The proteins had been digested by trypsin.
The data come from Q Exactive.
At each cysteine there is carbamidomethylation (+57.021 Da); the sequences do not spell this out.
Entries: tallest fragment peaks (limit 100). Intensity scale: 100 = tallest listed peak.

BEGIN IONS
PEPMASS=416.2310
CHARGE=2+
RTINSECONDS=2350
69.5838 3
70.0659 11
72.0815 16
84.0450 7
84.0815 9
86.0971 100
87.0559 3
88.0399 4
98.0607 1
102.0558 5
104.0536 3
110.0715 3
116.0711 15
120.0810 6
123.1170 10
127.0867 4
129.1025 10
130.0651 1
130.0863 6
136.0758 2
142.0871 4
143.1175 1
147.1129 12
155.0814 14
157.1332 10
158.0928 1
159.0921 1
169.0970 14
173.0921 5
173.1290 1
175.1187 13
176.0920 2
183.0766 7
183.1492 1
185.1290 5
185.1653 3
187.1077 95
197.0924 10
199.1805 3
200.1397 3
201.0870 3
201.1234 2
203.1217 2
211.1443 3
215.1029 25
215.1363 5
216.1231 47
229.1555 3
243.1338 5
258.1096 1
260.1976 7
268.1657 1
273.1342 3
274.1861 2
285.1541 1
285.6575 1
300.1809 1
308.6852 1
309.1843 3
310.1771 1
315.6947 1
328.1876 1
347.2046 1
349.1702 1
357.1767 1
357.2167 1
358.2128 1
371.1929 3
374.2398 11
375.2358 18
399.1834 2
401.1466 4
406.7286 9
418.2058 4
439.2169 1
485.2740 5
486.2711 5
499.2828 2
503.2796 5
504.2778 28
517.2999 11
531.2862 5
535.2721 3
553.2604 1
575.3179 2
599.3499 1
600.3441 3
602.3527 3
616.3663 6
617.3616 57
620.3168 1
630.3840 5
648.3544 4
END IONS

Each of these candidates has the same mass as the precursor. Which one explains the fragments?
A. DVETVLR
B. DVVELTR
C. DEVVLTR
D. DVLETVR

D, peptide DVLETVR. b and y ions matched: 4 for A, 4 for B, 1 for C and 8 for D.

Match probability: 98%
Fragment matches: 72.0815 [imm V] | 84.0450 [imm E-H2O] | 86.0971 [imm L/I] | 88.0399 [a1+] | 102.0558 [imm E] | 158.0928 [y1-NH3+] | 173.1290 [internal TV-CO] | 175.1187 [y1+] | 187.1077 [a2+] | 197.0924 [b2-H2O+] | 201.1234 [internal TV] | 215.1029 [b2+] | 243.1338 [internal LE] | 274.1861 [y2+] | 300.1809 [y5-H2O++] | 309.1843 [y5++] | 310.1771 [b3-H2O+] | 328.1876 [b3+] | 358.2128 [y3-NH3+] | 375.2358 [y3+] | 439.2169 [b4-H2O+] | 486.2711 [y4-H2O+] | 504.2778 [y4+] | 599.3499 [y5-H2O+] | 617.3616 [y5+]